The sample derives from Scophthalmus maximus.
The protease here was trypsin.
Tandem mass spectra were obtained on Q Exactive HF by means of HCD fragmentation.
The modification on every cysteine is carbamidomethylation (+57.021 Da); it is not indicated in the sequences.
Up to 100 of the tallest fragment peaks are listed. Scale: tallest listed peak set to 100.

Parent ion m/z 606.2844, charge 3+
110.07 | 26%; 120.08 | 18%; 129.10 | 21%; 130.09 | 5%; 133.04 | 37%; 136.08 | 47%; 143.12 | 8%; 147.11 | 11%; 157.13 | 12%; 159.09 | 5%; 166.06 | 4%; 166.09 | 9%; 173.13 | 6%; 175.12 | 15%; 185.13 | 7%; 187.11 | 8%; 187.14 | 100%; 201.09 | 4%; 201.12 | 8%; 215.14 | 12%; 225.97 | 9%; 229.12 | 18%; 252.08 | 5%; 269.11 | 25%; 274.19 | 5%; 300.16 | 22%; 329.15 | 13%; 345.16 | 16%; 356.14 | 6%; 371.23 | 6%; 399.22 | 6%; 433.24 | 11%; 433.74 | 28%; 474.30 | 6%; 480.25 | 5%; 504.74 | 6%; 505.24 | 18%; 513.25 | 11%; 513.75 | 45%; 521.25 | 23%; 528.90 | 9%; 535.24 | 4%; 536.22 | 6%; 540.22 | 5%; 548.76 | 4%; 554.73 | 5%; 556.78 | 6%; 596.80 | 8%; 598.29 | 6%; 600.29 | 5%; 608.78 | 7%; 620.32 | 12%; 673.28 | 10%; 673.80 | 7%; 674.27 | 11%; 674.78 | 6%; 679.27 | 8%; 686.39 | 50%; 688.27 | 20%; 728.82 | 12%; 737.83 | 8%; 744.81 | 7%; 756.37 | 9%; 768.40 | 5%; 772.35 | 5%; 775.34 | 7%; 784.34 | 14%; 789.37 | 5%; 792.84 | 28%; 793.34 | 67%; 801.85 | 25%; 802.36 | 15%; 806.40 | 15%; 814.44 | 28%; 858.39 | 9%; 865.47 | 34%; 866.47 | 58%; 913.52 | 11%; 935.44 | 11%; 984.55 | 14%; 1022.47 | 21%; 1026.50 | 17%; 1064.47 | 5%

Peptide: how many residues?
A total of 15 residues.

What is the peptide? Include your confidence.
1. TIQEEGHSEWVSCVR (99%)

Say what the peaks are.
175.12 y1 +R, 274.19 y2 +V, 521.25 y4 +SC, 620.32 y5 +V, 806.40 y6 +W, 935.44 y7 +E, 1022.47 y8 +S, 608.78 y10(2+) +GH, 737.83 y12(2+) +EE, 801.85 y13(2+) +Q, 858.39 y14(2+) +I, 215.14 b2 +TI, 789.37 y6-17, 728.82 y12-18(2+), 792.84 y13-18(2+), 793.34 y13-17(2+), 187.14 a2, 540.22 int(HSEW), 110.07 immonium H, 133.04 immonium C(cam), 159.09 immonium W

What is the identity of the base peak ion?
The peak at m/z 187.14 is assigned to a2, which represents the first 2 residues (TI), charge 1+, minus CO.

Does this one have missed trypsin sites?
Missed cleavages: none.

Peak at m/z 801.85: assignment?
m/z 801.85 is due to y13(2+), that is, the last 13 residues (QEEGHSEWVSCVR), charge 2+.

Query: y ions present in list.
y1, y2, y4, y5, y6, y7, y8, y10, y12, y13 and y14.